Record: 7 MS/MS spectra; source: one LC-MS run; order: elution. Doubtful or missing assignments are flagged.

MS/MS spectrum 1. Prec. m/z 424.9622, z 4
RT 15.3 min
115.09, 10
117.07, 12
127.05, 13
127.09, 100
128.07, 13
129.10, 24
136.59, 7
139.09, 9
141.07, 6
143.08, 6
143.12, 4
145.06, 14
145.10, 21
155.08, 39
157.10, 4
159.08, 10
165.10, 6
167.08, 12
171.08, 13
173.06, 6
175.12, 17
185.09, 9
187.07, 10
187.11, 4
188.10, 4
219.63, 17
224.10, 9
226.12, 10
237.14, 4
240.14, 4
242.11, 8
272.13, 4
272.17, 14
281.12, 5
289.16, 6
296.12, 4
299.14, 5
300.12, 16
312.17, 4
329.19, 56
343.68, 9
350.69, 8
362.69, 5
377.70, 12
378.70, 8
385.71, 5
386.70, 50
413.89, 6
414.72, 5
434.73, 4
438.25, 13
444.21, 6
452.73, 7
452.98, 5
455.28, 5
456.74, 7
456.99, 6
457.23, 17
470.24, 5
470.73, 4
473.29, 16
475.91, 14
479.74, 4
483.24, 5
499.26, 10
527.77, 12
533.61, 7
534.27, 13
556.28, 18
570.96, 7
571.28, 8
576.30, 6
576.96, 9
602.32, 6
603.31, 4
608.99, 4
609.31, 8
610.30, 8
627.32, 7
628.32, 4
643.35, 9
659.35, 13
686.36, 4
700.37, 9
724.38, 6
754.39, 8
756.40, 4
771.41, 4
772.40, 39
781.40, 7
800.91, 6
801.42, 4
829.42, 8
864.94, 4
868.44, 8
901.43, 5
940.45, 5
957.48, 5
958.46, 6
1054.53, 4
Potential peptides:
1) GDVGEKGPEGAPGK(me)DGGR: 0.75
2) GDVGEKGPEGAPGKD(me)GGR: 0.10
The peaks do not settle the modification site.
Organism: Homo sapiens
Measured neutral mass: 1695.820 Da
Matched peaks under the best match: 556.28 is y12++ | 175.12 is y1 | 145.06 is a2 | 475.91 is y15+++ | 527.77 is y11++ | 377.70 is y8-NH3++ | 700.37 is y7 | 754.39 is y8-NH3 | 350.69 is y7++ | 173.06 is b2 | 413.89 is y13+++ | 289.16 is y3 | 957.48 is y10 | 940.45 is y10-NH3 | 414.72 is y9++ | 470.73 is y10-NH3++ | 771.41 is y8 | 1054.53 is y11 | 272.13 is b3

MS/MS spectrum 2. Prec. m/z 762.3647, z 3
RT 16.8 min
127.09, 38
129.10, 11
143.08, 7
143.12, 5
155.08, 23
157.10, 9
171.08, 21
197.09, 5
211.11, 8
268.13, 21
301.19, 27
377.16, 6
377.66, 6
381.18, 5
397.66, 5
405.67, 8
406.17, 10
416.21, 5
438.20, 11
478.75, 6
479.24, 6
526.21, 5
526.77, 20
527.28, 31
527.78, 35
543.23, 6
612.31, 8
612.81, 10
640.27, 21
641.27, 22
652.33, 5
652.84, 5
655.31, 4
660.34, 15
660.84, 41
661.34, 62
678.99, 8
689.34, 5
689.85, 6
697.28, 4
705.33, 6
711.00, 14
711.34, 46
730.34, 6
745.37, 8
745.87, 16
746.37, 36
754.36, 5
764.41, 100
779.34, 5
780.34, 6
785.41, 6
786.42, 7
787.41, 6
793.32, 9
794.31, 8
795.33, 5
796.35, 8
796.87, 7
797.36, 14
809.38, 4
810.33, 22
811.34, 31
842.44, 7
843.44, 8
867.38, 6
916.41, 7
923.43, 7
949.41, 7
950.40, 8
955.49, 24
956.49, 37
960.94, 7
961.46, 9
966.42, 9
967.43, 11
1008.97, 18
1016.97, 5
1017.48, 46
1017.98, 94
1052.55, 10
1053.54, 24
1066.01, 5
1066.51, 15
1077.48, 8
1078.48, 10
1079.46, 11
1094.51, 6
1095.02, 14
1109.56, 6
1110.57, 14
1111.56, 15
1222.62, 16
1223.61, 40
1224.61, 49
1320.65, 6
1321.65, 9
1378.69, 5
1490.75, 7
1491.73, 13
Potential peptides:
1) VGPP(ox)GSNGNP(ox)GPP(ox)GPP(ox)GPSGKDGPK: 0.35
Measured neutral mass: 2284.072 Da
Matched peaks: 527.28 is y5-NH3 | 301.19 is y3 | 955.49 is y10 | 526.77 is y11++ | 1222.62 is y13 | 660.34 is y14++ | 129.10 is a2 | 1052.55 is y11 | 157.10 is b2 | 966.42 is b11 | 796.35 is b9 | 745.37 is y16++ | 949.41 is b11-NH3 | 842.44 is y9 | 785.41 is y8 | 1109.56 is y12 | 779.34 is b9-NH3 | 416.21 is y4

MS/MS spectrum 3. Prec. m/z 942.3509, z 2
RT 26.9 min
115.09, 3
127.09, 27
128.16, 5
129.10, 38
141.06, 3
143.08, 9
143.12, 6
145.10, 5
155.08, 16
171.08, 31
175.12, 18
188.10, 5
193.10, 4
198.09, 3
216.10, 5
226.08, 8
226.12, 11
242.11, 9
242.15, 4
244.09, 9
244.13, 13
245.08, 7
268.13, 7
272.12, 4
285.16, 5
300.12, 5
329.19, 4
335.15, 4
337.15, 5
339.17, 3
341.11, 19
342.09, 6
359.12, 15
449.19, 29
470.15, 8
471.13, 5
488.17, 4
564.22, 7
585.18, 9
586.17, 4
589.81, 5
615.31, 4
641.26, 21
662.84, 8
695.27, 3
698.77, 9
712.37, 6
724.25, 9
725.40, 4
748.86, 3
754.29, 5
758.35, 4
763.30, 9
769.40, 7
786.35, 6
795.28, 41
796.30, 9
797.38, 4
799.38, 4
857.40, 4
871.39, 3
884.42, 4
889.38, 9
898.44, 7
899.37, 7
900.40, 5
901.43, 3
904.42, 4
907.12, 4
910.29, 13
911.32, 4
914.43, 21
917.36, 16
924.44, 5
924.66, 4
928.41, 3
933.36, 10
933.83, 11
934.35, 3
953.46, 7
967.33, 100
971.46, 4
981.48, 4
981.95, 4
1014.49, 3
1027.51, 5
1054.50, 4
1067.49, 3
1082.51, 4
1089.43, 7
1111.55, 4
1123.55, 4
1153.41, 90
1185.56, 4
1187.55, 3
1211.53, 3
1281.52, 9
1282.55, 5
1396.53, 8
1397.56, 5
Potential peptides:
1) (fo)-NTDEDKWGDAC(cam)DNC(cam)R: 0.75
Measured neutral mass: 1882.687 Da
Matched peaks: 967.33 is y8 | 1153.41 is y9 | 795.28 is y6 | 449.19 is y3 | 641.26 is y10++ | 341.11 is b3-H2O | 175.12 is y1 | 917.36 is b7 | 359.12 is b3 | 244.13 is internal DK | 933.83 is precursor-NH3++ | 724.25 is y5 | 763.30 is y12++ | 1281.52 is y10 | 585.18 is b5-H2O | 698.77 is y11++ | 244.09 is b2 | 1396.53 is y11 | 226.08 is b2-H2O | 470.15 is b4-H2O | 245.08 is internal DE | 564.22 is y4 | 342.09 is b3-NH3 | 754.29 is y12-H2O++ | 216.10 is a2 | 471.13 is b4-NH3 | 488.17 is b4 | 335.15 is y2

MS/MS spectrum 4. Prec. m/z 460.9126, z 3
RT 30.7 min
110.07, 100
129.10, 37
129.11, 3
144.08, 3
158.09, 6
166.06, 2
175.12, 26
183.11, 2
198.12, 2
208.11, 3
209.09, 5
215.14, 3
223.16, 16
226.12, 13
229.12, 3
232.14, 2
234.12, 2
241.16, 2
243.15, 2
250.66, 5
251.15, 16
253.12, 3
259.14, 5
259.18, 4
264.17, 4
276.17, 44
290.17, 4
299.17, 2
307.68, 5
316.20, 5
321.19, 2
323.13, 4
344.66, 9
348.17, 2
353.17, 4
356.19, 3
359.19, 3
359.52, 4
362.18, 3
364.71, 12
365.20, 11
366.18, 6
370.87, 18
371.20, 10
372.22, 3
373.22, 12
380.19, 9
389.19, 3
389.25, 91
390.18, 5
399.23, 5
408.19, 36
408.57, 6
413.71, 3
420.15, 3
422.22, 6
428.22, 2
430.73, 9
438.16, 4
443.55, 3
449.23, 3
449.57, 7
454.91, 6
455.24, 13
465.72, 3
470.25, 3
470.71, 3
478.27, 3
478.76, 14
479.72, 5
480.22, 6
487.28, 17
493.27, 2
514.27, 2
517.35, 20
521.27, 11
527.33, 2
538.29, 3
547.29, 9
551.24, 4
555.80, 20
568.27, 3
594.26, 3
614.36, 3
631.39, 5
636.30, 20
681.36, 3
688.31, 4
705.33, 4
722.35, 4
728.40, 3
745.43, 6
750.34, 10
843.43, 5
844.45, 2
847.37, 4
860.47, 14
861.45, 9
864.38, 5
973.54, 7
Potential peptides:
1) (fo)-ELHLDNNKLTR: 0.85
Chemical formula: C58H97N19O20
Error: +0.2 ppm
Organism: Homo sapiens
Measured neutral mass: 1379.716 Da
Matched peaks: 110.07 is imm(H) | 389.25 is y3 | 276.17 is y2 | 408.19 is b3 | 175.12 is y1 | 636.30 is b5 | 555.80 is y9++ | 517.35 is y4 | 370.87 is y9+++ | 487.28 is y8++ | 251.15 is internal LH | 223.16 is internal LH-CO | 860.47 is y7 | 478.76 is y8-NH3++ | 455.24 is precursor-NH3+++ | 373.22 is y6++ | 364.71 is y6-NH3++ | 521.27 is b4 | 750.34 is b6 | 547.29 is y9-NH3++ | 430.73 is y7++ | 380.19 is a3 | 973.54 is y8 | 480.22 is internal HLDN | 422.22 is y7-NH3++ | 158.09 is y1-NH3 | 366.18 is internal HLD | 454.91 is precursor-H2O+++ | 745.43 is y6 | 408.57 is y10+++ | 316.20 is y5++ | 843.43 is y7-NH3 | 307.68 is y5-NH3++ | 250.66 is y4-NH3++ | 390.18 is b3-H2O | 259.14 is y2-NH3 | 631.39 is y5 | 864.38 is b7 | 259.18 is y4++ | 722.35 is a6 | 253.12 is b2-H2O | 215.14 is internal LT | 229.12 is internal LD | 478.27 is y8-H2O++ | 614.36 is y5-NH3 | 372.22 is y3-NH3 | 129.11 is imm(R) | 728.40 is y6-NH3 | 243.15 is internal NK

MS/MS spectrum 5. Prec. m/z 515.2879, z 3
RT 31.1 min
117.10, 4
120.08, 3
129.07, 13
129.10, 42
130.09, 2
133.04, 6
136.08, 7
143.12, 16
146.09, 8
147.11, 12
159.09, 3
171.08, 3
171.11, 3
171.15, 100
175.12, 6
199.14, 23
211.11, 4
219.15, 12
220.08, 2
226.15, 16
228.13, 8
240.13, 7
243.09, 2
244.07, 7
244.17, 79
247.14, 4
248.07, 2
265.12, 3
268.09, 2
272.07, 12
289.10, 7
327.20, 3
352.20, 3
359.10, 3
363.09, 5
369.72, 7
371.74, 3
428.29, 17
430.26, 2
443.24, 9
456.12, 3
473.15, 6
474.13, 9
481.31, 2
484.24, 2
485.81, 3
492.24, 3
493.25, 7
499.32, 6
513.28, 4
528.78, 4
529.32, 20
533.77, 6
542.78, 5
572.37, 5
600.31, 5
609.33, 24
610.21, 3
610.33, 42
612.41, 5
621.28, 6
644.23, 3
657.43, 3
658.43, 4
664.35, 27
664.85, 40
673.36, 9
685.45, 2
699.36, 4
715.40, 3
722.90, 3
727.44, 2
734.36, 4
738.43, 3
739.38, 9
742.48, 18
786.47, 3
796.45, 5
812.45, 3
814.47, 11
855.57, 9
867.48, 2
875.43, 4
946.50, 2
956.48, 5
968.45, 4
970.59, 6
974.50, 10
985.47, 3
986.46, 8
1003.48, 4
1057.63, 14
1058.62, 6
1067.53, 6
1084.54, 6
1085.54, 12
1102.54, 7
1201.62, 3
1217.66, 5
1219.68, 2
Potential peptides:
1) VVQC(cam)SDLGLK(me)SVPK: 0.90
Chemical formula: C67H118N18O21S
Error: -1.4 ppm
Organism: Homo sapiens
Measured neutral mass: 1542.842 Da
Matched peaks: 171.15 is a2 | 244.17 is y2 | 129.10 is y1-H2O | 664.85 is y12-NH3++ | 664.35 is y12-H2O++ | 609.33 is y11++ | 199.14 is b2 | 529.32 is y10++ | 742.48 is y7 | 428.29 is y8++ | 226.15 is y2-H2O | 143.12 is internal LG-CO | 1057.63 is y10 | 147.11 is y1 | 673.36 is y12++ | 855.57 is y8 | 228.13 is internal VQ | 289.10 is internal QC(cam) | 133.04 is imm(C(cam)) | 970.59 is y9 | 363.09 is internal C(cam)SD | 572.37 is y5 | 1217.66 is y11 | 600.31 is y11-H2O++ | 171.11 is internal LG | 722.90 is y13++ | 327.20 is b3 | 485.81 is y9++ | 371.74 is y7++ | 1201.62 is b11 | 130.09 is y1-NH3 | 220.08 is internal C(cam)S-CO | 685.45 is y6 | 248.07 is internal C(cam)S | 430.26 is y4

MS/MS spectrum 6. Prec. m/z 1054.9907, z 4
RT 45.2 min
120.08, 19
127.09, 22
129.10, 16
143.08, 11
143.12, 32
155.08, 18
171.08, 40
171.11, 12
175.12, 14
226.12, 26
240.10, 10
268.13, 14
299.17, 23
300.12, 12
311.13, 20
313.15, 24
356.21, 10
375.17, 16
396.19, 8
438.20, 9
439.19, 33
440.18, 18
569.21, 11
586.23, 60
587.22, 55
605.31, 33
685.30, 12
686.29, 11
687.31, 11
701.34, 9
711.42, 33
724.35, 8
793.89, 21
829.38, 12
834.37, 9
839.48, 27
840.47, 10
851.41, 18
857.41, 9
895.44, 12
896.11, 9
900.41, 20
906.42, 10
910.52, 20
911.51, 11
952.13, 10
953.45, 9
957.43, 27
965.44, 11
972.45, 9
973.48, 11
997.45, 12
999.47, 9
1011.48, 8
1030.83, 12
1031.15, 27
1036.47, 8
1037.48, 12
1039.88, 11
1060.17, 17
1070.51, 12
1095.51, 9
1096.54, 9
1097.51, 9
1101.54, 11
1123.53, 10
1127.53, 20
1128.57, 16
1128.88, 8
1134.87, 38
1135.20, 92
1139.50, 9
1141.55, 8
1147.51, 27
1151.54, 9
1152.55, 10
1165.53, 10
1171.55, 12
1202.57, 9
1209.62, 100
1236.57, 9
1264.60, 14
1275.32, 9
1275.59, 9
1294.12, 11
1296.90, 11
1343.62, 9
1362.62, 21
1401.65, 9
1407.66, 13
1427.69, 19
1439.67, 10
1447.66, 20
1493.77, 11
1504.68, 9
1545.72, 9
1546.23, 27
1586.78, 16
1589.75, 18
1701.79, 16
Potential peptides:
1) Q(deam)AQQMVQPQSPVAVSQSKPGC(cam)YDN(deam)GKHYQINQQWER: 0.60
2) QAQQ(deam)MVQPQSPVAVSQSKPGC(cam)YDN(deam)GKHYQINQQWER: 0.20
3) QAQ(deam)QMVQPQSPVAVSQSKPGC(cam)YDN(deam)GKHYQINQQWER: 0.05
The peaks do not settle the modification site.
Organism: Homo sapiens
Measured neutral mass: 4215.934 Da
Matched peaks under the best match: 1135.20 is y29+++ M+1 | 1134.87 is y29+++ | 439.19 is b4-H2O | 1031.15 is y26+++ M+1 | 1147.51 is y18++ | 313.15 is internal PQS | 1362.62 is y22++ | 793.89 is y12++ | 1447.66 is y24++ | 1127.53 is b10 | 900.41 is y14-NH3++ | 311.13 is b3-H2O | 440.18 is b4-NH3 | 851.41 is y13++ | 1586.78 is y12 | 1701.79 is y13 | 175.12 is y1 | 1264.60 is y9 | 1030.83 is y26+++ | 973.48 is y7 | 687.31 is b6 | 1101.54 is y8 | 965.44 is y24+++ | 1493.77 is b14 | 1545.72 is y26++ | 1401.65 is y10 | 1202.57 is y19-H2O++ | 701.34 is y10++

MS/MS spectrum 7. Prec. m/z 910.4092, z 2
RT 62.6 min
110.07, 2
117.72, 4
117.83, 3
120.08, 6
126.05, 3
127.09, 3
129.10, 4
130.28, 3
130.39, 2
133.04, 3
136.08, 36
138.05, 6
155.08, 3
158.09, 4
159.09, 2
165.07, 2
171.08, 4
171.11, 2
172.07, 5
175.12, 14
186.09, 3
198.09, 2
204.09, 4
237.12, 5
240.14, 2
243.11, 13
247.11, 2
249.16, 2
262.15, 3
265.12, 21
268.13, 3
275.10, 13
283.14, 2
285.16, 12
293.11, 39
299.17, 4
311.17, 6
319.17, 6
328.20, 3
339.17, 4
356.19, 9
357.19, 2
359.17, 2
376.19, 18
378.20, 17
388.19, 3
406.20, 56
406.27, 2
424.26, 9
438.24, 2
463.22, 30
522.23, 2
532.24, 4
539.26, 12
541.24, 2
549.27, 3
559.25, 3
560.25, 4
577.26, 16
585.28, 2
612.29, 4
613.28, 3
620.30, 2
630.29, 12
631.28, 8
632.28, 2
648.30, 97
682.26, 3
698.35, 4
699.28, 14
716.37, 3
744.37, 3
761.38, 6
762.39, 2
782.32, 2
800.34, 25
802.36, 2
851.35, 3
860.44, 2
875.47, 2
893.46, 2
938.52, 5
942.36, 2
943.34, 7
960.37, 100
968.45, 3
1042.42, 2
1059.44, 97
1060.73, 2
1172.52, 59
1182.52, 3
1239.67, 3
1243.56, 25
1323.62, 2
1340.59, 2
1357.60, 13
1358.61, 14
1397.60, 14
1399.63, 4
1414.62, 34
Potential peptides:
1) (fo)-TYLGNALVC(cam)TC(cam)YGGSR: 0.90
Chemical formula: C76H118N22O26S2
Error: +0.5 ppm
Organism: Homo sapiens
Measured neutral mass: 1818.804 Da
Matched peaks: 960.37 is y8 | 648.30 is b6 | 1059.44 is y9 | 1172.52 is y10 | 406.20 is b3 | 293.11 is b2 | 136.08 is imm(Y) | 1414.62 is y13 | 463.22 is b4 | 1243.56 is y11 | 800.34 is y7 | 265.12 is a2 | 376.19 is y4 | 378.20 is a3 | 577.26 is b5 | 1358.61 is y12 M+1 | 699.28 is y6 | 175.12 is y1 | 1397.60 is y13-NH3 | 243.11 is internal GNA | 1357.60 is y12 | 275.10 is b2-H2O | 539.26 is y5 | 285.16 is internal LGN | 630.29 is b6-H2O | 356.19 is internal LGNA | 943.34 is y8-NH3 | 319.17 is y3 | 761.38 is b7 | 172.07 is internal GN | 299.17 is internal NAL | 158.09 is y1-NH3 | 262.15 is y2 | 559.25 is b5-H2O | 186.09 is internal NA | 613.28 is y11-H2O++ | 133.04 is imm(C(cam)) | 549.27 is a5 | 682.26 is y6-NH3 | 388.19 is b3-H2O | 522.23 is y5-NH3 | 942.36 is y8-H2O | 359.17 is y4-NH3 | 620.30 is a6 | 860.44 is b8 | 171.11 is internal LG

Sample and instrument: organism=Homo sapiens. Degenerated human intervertebral disc tissues from patients undergoing surgery for low back pain were graded histologically as mild or severe degeneration. Label-free proteomics compared protein abundance between the two groups, with matched plasma also analysed. Conditions of this sample: material: intervertebral disc; clinical group: degenerative disc disease. The digest was prepared with trypsin. Fragmentation: HCD; instrument: Q Exactive HF.